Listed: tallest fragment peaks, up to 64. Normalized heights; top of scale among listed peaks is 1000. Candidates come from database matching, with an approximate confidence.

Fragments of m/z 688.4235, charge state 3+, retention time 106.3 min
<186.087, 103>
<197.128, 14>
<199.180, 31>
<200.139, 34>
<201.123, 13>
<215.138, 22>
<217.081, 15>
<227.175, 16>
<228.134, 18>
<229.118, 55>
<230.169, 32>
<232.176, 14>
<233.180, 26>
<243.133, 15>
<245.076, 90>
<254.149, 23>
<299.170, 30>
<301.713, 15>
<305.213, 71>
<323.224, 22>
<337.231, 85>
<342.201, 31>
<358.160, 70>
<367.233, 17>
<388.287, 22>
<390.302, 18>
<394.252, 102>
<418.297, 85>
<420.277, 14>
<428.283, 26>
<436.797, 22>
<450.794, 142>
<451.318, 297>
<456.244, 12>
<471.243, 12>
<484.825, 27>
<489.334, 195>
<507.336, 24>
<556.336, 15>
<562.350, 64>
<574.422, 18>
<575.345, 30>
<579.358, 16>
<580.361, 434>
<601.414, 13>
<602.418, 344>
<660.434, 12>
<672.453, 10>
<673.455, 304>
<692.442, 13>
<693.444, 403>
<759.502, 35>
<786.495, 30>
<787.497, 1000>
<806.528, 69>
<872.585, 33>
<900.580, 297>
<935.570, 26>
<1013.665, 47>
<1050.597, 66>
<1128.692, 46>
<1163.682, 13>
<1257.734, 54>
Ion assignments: 451.318 [y1], 580.361 [y2], 693.444 [y3], 806.528 [y4], 935.570 [y5], 1050.597 [y6], 1163.682 [y7], 418.297 [b1], 489.334 [b2], 602.418 [b3], 673.455 [b4], 787.497 [b5], 900.580 [b6], 1013.665 [b7], 1128.692 [b8], 1257.734 [b9], 562.350 [y2-H2O], 390.302 [a1], 574.422 [a3], 759.502 [a5], 872.585 [a6], 186.087 [internal AN], 199.180 [internal II-CO], 200.139 [internal NI-CO], 201.123 [internal ID-CO], 215.138 [internal EI-CO], 217.081 [internal DE-CO], 227.175 [internal II], 228.134 [internal NI], 229.118 [internal ID], 243.133 [internal EI], 245.076 [internal DE], 299.170 [internal IAN], 342.201 [internal IID], 358.160 [internal IDE], 456.244 [internal NIID], 471.243 [internal IIDE], 305.213 [tag ion]
Best hit: [TMTpro]-IAIANIIDEIIEK[TMTpro]
Confidence: confident
Alternative assignments: none found
Modifications: a TMTpro tag on the N-terminus and a TMTpro tag on K13 | Elemental formula: C82[13C]14H165N17[15N]4O27 | Monoisotopic mass: 2062.2535 Da | Precursor mass error: -2.3 ppm | Explained intensity: 85% | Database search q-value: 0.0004 | Source protein: Apolipoprotein B-100 (APOB, P04114) | Observed mass: 2062.249 Da | Stretches of unproven order: none

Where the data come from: Sample organism: Homo sapiens. Proteolysis: trypsin. Fragmentation: HCD; instrument: Orbitrap Exploris 480.